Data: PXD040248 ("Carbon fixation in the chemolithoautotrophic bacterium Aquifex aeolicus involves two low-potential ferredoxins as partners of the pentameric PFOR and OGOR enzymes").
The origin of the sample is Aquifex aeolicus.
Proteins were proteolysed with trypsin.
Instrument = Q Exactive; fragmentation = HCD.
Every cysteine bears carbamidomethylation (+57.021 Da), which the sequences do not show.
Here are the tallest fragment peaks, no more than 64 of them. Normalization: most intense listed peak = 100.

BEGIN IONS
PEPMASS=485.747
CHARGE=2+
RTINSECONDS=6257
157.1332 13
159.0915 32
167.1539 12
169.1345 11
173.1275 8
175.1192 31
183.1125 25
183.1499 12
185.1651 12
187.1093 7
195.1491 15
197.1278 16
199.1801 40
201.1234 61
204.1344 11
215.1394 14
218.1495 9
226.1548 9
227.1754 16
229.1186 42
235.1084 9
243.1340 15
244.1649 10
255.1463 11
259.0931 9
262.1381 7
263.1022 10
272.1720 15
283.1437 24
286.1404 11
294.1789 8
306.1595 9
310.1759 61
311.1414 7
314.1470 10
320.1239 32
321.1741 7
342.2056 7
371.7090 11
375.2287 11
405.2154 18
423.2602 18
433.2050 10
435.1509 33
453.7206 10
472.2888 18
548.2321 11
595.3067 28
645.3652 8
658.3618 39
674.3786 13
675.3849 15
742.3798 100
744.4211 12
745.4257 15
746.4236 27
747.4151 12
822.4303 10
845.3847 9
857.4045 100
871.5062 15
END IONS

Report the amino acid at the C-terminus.
K, that is, lysine.

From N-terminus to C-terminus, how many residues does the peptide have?
It has 8 residues.

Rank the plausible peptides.
IDFGDIYK (0.99)

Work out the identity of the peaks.
y7: 857.4045
y6: 742.3798
a2: 201.1234
y2: 310.1759
b2: 229.1186
internal DFGD: 435.1509
internal DFG: 320.1239
y5: 595.3067
y3: 423.2602
a4: 405.2154
b5: 548.2321
internal GDI: 286.1404
b4: 433.2050